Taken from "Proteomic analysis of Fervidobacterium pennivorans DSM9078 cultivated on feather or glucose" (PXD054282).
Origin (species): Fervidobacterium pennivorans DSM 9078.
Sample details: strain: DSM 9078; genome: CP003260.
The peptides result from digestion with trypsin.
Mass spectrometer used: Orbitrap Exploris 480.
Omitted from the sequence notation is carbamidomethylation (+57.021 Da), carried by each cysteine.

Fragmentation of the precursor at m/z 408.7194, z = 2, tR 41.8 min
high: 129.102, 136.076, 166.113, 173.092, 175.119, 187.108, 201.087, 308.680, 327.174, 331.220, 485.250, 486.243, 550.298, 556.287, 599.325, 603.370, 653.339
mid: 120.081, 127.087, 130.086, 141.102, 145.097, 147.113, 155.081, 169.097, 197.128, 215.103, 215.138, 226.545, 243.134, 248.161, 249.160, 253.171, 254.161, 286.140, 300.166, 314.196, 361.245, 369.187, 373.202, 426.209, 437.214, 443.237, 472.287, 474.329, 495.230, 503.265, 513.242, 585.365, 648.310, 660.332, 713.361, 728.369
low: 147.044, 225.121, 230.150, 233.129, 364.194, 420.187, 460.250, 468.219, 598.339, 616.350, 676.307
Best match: AELGDRR (high, 98%)
Formula: C32H57N13O12; Precursor error: -0.9 ppm; Backbone bonds with an ion: 5 of 6; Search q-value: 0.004; Organism: Fervidobacterium pennivorans; Specificity: one end was not made by the enzyme
Labelled peaks: 173.092: a2 | 175.119: y1 | 201.087: b2 | 243.134: y4-18^2 | 286.140: int. LGD | 300.166: y5-17^2 | 308.680: y5^2 | 314.196: y2-17 | 331.220: y2 | 364.194: y6-18^2 | 373.202: y6^2 | 486.243: y4-17 | 503.265: y4 | 598.339: y5-18 | 599.325: y5-17 | 616.350: y5 | 728.369: y6-17